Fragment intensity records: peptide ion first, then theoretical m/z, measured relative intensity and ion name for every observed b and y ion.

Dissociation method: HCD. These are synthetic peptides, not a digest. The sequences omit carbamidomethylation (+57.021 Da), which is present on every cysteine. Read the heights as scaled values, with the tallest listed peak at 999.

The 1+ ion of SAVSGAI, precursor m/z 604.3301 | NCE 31
132.102 323 y1
159.076 645 b2
203.139 615 y2
258.145 999 b3
260.160 230 y3
345.177 492 b4
347.193 645 y4
402.198 307 b5
446.261 138 y5
473.235 645 b6

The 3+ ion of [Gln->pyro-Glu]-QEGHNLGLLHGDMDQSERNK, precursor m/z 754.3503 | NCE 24
147.113 180 y1
261.156 70 y2
381.199 60 y6(2+)
417.257 80 y3
435.162 480 b4
504.232 260 y8(2+)
541.773 350 b10(2+)
549.205 410 b5
570.283 110 b11(2+)
590.257 300 y10(2+)
627.797 410 b12(2+)
633.331 160 y5
658.786 649 y11(2+)
662.289 400 b6
693.317 120 b13(2+)
715.328 370 y12(2+)
719.311 120 b7
750.830 639 b14(2+)
761.390 380 y6
771.870 130 y13(2+)
800.381 999 y14(2+)
814.860 90 b15(2+)
832.395 280 b8
856.923 500 y15(2+)
876.417 120 y7
913.944 689 y16(2+)
922.897 80 b17(2+)
945.479 360 b9
1007.457 150 y8
1057.969 90 b19(2+)
1082.538 90 b10
1122.484 100 y9
1179.506 320 y10

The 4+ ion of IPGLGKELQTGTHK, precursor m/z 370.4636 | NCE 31
147.113 999 y1
211.144 66 b2
268.166 66 b3
284.172 307 y2
348.208 77 b7(2+)
385.219 77 y3
442.241 241 y4
455.921 187 y13(3+)
521.288 55 y9(2+)
543.289 505 y5
549.799 187 y10(2+)
606.341 66 y11(2+)
634.852 263 y12(2+)
671.347 165 y6
695.409 44 b7
784.431 241 y7
913.474 307 y8
1098.590 44 y10

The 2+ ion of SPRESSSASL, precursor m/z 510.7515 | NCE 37
132.102 819 y1
219.134 999 y2
279.138 40 b5(2+)
341.193 50 b3
366.170 60 b7(2+)
470.236 100 b4
557.268 130 b5
644.300 290 b6
731.332 759 b7
802.369 809 b8
889.401 390 b9

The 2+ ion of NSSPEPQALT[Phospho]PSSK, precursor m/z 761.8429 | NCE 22
147.113 50 y1
202.082 450 b2
289.114 170 b3
418.230 240 y4
504.742 80 y9(2+)
515.210 270 b5
599.244 200 y5
617.789 999 y11(2+)
661.305 589 y12(2+)
704.821 100 y13(2+)
712.328 240 y6
740.321 60 b7
783.365 60 y7
924.442 90 b9
1008.476 679 y9
1234.572 829 y11
1321.604 60 y12

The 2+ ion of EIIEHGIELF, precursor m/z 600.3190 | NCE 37
166.086 999 y1
243.134 200 b2
279.170 200 y2
340.174 20 b6(2+)
356.218 40 b3
485.261 40 b4
622.320 150 b5
679.341 619 b6
715.377 40 y6
792.425 300 b7
921.468 410 b8
957.504 30 y8
1034.552 30 b9

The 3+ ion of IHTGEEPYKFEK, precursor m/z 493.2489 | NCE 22
147.113 40 y1
251.150 310 b2
352.198 30 b3
406.221 160 y6(2+)
423.224 20 y3
470.742 80 y7(2+)
538.262 70 b5
551.319 20 y4
563.774 110 y9(2+)
614.298 999 y10(2+)
666.317 90 b11(2+)
667.305 80 b6
682.828 90 y11(2+)
714.382 20 y5
811.435 50 y6